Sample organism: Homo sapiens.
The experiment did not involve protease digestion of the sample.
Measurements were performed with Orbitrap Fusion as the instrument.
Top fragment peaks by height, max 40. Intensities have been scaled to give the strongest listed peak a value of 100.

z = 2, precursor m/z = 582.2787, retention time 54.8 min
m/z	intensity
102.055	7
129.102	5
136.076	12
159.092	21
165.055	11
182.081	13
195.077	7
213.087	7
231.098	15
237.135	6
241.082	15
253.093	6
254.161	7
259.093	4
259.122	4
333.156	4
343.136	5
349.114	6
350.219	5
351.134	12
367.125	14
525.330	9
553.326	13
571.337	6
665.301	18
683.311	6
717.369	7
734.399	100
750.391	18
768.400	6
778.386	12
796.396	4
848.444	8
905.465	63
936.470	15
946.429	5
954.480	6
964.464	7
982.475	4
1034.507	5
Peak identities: 102.055 a1 | 136.076 Y immonium | 159.092 W immonium | 182.081 y1 | 231.098 a2 | 241.082 b2-H2O | 254.161 int(PR) | 259.093 b2 | 333.156 b6-H2O^2+ | 553.326 int(PRLW) | 665.301 b6-H2O | 683.311 b6 | 717.369 y5-NH3 | 734.399 y5 | 768.400 a7 | 778.386 b7-H2O | 796.396 b7 | 848.444 y6 | 905.465 y7 | 954.480 a8 | 964.464 b8-H2O | 982.475 b8 | 1034.507 y8
Best candidate: EEGNPRLWY (prob. 99%)
Modifications: none
Monoisotopic mass: 1162.5407 Da
Protein match: Serine incorporator 3 (SERINC3, Q13530)
Position in protein: 195-203
Order taken from the database: P5-R6